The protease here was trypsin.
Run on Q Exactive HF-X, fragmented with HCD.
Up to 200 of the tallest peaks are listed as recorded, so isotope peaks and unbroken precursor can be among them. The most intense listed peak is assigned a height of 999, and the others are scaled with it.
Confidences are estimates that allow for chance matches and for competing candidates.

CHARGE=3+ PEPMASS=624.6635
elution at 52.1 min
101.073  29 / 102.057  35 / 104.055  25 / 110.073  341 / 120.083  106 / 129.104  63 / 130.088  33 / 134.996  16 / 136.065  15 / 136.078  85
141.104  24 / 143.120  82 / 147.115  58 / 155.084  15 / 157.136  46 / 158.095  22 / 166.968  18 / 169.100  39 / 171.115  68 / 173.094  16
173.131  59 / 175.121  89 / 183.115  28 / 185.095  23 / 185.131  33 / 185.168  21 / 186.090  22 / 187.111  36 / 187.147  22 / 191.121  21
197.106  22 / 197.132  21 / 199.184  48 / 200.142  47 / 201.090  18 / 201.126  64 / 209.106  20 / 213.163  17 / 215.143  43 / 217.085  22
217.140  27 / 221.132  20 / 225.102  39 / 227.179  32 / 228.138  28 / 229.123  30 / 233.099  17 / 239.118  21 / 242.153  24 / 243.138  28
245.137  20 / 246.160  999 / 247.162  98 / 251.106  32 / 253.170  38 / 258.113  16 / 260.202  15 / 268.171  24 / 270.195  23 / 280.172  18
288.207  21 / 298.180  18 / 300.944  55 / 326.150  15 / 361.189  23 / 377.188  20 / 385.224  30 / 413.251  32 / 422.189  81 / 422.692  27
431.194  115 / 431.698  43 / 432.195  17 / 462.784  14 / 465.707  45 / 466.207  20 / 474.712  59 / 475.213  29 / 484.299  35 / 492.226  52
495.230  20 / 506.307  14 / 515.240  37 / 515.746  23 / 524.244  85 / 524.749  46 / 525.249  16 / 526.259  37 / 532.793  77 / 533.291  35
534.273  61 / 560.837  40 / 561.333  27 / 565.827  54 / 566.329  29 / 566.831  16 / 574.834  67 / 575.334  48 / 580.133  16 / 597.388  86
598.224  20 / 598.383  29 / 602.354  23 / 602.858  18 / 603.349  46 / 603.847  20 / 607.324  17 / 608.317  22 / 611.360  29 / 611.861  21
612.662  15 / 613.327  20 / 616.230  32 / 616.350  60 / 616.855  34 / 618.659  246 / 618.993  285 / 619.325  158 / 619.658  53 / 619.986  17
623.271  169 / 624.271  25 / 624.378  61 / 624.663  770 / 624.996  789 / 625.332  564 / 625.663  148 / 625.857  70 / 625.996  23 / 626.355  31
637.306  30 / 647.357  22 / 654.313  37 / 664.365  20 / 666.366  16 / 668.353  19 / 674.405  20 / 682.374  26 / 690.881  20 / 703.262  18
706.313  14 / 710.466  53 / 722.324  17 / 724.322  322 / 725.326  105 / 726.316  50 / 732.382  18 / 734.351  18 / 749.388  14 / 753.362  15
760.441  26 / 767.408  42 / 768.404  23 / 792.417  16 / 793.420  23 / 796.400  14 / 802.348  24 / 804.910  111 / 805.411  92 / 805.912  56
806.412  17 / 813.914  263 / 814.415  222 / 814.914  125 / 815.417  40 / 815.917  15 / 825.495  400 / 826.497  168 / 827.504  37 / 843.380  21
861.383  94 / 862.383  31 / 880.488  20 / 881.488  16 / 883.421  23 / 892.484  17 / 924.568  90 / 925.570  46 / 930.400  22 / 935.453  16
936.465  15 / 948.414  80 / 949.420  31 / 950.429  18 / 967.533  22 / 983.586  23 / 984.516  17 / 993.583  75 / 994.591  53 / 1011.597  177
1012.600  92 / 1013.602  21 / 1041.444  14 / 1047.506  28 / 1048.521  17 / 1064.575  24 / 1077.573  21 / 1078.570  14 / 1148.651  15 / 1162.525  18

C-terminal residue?
Residue: arginine (R).

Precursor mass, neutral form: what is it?
Mass (neutral) 1870.969 Da, computed as (m/z − 1.00728) × 3.

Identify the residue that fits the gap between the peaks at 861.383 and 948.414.
The interval measures 87.031 and matches serine (S), residue mass 87.032.

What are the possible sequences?
#1 IRDVILDVSHTMMDAR (confidence 0.99)

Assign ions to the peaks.
104.055 [immonium M]; 110.073 [immonium H]; 158.095 [y1-17]; 169.100 [int. VS-18]; 175.121 [y1]; 185.168 [int. VI-28]; 187.111 [int. VS]; 197.106 [int. SH-28]; 199.184 [int. IL-28]; 201.126 [int. LD-28]; 213.163 [int. VI]; 225.102 [int. SH]; 227.179 [int. IL]; 229.123 [int. LD]; 233.099 [int. TM]; 239.118 [int. HT]; 246.160 [y2]; 247.162 [y2+i]; 253.170 [b2-17]; 270.195 [b2]; 326.150 [int. SHT]; 361.189 [y3]; 385.224 [b3]; 413.251 [b7^2]; 422.189 [y7-18^2]; 422.692 [y7-18^2+i]; 431.194 [y7^2]; 431.698 [y7^2+i]; 462.784 [b8^2]; 465.707 [y8-18^2]; 466.207 [y8-18^2+i]; 474.712 [y8^2]; 475.213 [y8^2+i]; 484.299 [b4]; 492.226 [y4]; 506.307 [b9^2]; 515.240 [y9-18^2]; 515.746 [y9-18^2+i]; 524.244 [y9^2]; 524.749 [y9^2+i]; 525.249 [y9^2+2i]; 565.827 [b10-18^2]; 566.329 [b10-18^2+i]; 566.831 [b10-18^2+2i]; 574.834 [b10^2]; 575.334 [b10^2+i]; 616.350 [b11-18^2]; 616.855 [b11-18^2+i]; 618.659 [precursor-18^3]; 618.993 [precursor-18^3+i]; 619.325 [precursor-18^3+2i]; 619.658 [precursor-18^3+3i]; 624.663 [precursor^3]; 624.996 [precursor^3+i]; 625.332 [precursor^3+2i]; 625.663 [precursor^3+3i]; 690.881 [b12^2]; 706.313 [y6-18]; 710.466 [b6]; 724.322 [y6]; 725.326 [y6+i]; 804.910 [b14-18^2]; 805.411 [b14-18^2+i]; 805.912 [b14-18^2+2i]; 806.412 [b14-18^2+3i]; 813.914 [b14^2]; 814.415 [b14^2+i]; 814.914 [b14^2+2i]; 815.417 [b14^2+3i]; 825.495 [b7]; 826.497 [b7+i]; 827.504 [b7+2i]; 861.383 [y7]; 862.383 [y7+i]; 924.568 [b8]; 925.570 [b8+i]; 930.400 [y8-18]; 948.414 [y8]; 949.420 [y8+i]; 950.429 [y8+2i]; 993.583 [b9-18]; 994.591 [b9-18+i]; 1011.597 [b9]; 1012.600 [b9+i]; 1013.602 [b9+2i]; 1148.651 [b10]

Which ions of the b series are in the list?
b2, b3, b4, b6, b7, b8, b9, b10, b12 and b14.

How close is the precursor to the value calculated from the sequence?
Theory gives m/z 624.6537; the error is then +15.7 ppm.